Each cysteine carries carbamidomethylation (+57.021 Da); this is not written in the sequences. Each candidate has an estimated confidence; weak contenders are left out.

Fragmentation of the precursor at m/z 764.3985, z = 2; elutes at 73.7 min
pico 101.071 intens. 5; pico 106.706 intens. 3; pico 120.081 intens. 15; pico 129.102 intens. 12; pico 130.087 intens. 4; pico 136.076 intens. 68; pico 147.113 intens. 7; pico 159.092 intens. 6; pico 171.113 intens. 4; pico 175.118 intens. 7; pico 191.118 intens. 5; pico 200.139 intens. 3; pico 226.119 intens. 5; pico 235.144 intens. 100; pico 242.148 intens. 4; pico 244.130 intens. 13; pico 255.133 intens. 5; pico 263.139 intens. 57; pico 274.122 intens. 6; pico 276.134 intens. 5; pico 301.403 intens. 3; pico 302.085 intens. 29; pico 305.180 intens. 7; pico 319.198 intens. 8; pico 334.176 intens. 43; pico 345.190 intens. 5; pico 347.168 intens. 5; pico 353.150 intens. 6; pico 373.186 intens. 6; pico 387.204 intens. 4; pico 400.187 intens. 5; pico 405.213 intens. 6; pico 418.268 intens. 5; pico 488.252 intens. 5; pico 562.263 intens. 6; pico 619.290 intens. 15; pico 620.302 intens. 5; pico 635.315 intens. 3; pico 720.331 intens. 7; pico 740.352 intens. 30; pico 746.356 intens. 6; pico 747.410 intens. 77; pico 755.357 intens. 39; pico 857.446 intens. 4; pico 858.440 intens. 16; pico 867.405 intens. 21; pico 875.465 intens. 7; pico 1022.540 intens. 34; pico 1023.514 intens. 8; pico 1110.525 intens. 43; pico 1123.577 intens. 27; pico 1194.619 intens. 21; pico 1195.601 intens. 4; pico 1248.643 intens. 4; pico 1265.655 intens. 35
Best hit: YVAATFQPMTVTAK 99%
Molecular formula: C70H110N16O20S
Matched intensity: 73%
Backbone bonds with an ion: 9 of 13
Source protein: Beta-xylosidase (BSQ49_02020, A0A3Q8CS91)
Protein positions: 104-117
Precursor neutral mass: 1526.782 Da
Identified fragments: a2 (235.14), y7 (747.41), Imm-Y (136.08), b2 (263.14), b3 (334.18), b10 (1110.53), y12 (1265.66), y9 (1022.54), y10 (1123.58), y11 (1194.62), y8-NH3 (858.44), Imm-F (120.08), int. AAT (244.13), y1-H2O (129.10), y3 (319.20), y8 (875.47), y1 (147.11), b4 (405.21), int. FQP (373.19), int. QP (226.12), y4 (418.27), Imm-Q (101.07), int. FQ (276.13), b5-H2O (488.25), b4-H2O (387.20), y8-H2O (857.45), y1-NH3 (130.09), int. VA (171.11), int. VAA (242.15), b6-H2O (635.32), y2-H2O (200.14)

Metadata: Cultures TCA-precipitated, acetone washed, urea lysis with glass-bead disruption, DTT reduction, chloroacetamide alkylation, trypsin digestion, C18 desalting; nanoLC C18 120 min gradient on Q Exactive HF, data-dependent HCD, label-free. Recorded for this sample: organism: Liquorilactobacillus hordei; strain: TMW 1.1822; material: whole culture cells; treatment: none (single culture); time: 10 hour; medium: water kefir medium. For digestion, trypsin was used. Instrument: Q Exactive HF (fragmentation by HCD).